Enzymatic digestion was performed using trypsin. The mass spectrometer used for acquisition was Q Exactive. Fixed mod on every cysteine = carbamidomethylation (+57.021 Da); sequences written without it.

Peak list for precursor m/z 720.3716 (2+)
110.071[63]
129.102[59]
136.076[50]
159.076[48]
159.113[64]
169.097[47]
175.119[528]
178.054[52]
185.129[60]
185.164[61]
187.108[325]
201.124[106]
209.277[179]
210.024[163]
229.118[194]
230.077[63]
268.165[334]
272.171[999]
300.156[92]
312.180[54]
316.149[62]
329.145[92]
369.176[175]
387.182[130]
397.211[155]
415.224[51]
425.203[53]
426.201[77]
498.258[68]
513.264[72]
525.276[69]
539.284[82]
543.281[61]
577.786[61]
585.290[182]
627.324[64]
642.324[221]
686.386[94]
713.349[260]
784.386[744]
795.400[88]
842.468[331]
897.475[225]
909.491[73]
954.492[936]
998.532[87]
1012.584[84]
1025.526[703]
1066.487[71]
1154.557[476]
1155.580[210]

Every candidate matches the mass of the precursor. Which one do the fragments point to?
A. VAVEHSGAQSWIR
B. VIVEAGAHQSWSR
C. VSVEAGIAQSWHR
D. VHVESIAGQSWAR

The answer is C. Per candidate, the matched b and y ions number 1 for A, 1 for B, 16 for C and 2 for D.

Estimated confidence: 99%
Peaks accounted for:
175.119 → y1
312.180 → y2
498.258 → y3
585.290 → y4
713.349 → y5
784.386 → y6
897.475 → y7
954.492 → y8
1025.526 → y9
513.264 → y9²⁺
1154.557 → y10
577.786 → y10²⁺
627.324 → y11²⁺
187.108 → b2
415.224 → b4
543.281 → b6
169.097 → b2-H2O
268.165 → b3-H2O
397.211 → b4-H2O
525.276 → b6-H2O
159.113 → a2
185.129 → int IA
201.124 → int VE-CO
229.118 → int VE
300.156 → int VEA
316.149 → int SVE
110.071 → immonium H